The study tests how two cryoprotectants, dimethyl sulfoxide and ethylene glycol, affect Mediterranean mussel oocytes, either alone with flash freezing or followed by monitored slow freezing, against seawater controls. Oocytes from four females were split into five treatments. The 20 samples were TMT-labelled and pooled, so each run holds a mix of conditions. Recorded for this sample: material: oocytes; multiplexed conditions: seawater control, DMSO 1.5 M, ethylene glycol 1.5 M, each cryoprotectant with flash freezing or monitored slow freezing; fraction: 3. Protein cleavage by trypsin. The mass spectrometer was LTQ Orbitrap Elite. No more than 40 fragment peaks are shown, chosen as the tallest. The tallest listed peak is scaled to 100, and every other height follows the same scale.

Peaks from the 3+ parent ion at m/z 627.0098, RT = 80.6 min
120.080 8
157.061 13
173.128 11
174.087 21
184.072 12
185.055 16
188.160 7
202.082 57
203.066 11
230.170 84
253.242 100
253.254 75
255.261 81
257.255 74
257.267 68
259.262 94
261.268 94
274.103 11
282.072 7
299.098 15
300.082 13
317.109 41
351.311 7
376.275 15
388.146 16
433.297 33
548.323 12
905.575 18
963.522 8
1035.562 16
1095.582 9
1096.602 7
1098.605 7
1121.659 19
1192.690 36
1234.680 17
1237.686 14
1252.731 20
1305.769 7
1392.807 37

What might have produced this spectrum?
NSDAVSIATDK(tmt)DGK(tmt), very high, 99%

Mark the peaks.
{"a2": 174.087, "b2-H2O": 184.072, "b2-NH3": 185.055, "b2": 202.082, "intact tag": 230.170, "internal SDA": 274.103, "b3-H2O": 299.098, "b3-NH3": 300.082, "b3": 317.109, "y1": 376.275, "b4": 388.146, "y2": 433.297, "y3": 548.323, "y4": 905.575, "y6": 1121.659, "y7": 1192.690, "y8": 1305.769, "y9": 1392.807}